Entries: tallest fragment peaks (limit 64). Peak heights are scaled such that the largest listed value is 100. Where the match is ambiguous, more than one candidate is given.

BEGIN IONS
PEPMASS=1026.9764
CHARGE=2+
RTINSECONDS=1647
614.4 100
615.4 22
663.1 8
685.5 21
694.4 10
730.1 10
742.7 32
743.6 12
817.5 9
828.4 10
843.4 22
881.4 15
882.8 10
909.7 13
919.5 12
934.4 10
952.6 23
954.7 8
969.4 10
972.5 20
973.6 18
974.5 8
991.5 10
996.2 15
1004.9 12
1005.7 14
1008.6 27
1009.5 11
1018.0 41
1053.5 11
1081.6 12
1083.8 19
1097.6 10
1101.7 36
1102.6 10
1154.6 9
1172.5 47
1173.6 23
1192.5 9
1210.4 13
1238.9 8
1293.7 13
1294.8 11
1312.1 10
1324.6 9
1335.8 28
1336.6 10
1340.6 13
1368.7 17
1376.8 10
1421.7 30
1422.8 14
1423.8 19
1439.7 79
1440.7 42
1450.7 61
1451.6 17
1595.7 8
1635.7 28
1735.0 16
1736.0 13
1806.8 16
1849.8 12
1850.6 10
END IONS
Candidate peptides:
  VM[Oxidation]DQIDYAEETGAPVVDGK, 99%
Calculated monoisotopic mass: 2051.9358 Da; Error: +1.2 ppm; Matched intensity: 72%; Backbone bonds with an ion: 13 of 18; Neutral mass: 2051.938 Da; Stretches of unproven order: V1-M2, D3-I5, P14-V15, G18-K19
Fragment ions: 614.4 is y_6, 615.4 is y_6 M+1, 685.5 is y_7, 742.7 is y_8, 743.6 is y_8 M+1, 843.4 is y_9, 881.4 is b_7, 934.4 is b_8-H2O, 952.6 is b_8, 972.5 is y_10, 1018.0 is p-H2O++, 1081.6 is b_9, 1101.7 is y_11, 1102.6 is y_11 M+1, 1154.6 is y_12-H2O, 1172.5 is y_12, 1173.6 is y_12 M+1, 1192.5 is b_10-H2O, 1210.4 is b_10, 1293.7 is b_11-H2O, 1294.8 is b_11-H2O M+1, 1335.8 is y_13, 1336.6 is y_13 M+1, 1368.7 is b_12, 1421.7 is b_13-H2O, 1422.8 is b_13-H2O M+1, 1439.7 is b_13, 1440.7 is b_13 M+1, 1450.7 is y_14, 1451.6 is y_14 M+1, 1635.7 is b_15, 1735.0 is b_16, 1736.0 is b_16 M+1, 1806.8 is y_17, 1849.8 is b_17

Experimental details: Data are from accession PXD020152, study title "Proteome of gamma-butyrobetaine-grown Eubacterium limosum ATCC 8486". Sample origin: Eubacterium limosum. Sample details: strain: ATCC 8486; genome: CP019962.1; material: cells; treatment: gamma-butyrobetaine as growth substrate; dose: 50 mM; medium: defined anaerobic low salt medium. The sample was digested using trypsin. Instrument for these spectra: Orbitrap Fusion. Fragment m/z values are accurate only to about 0.5.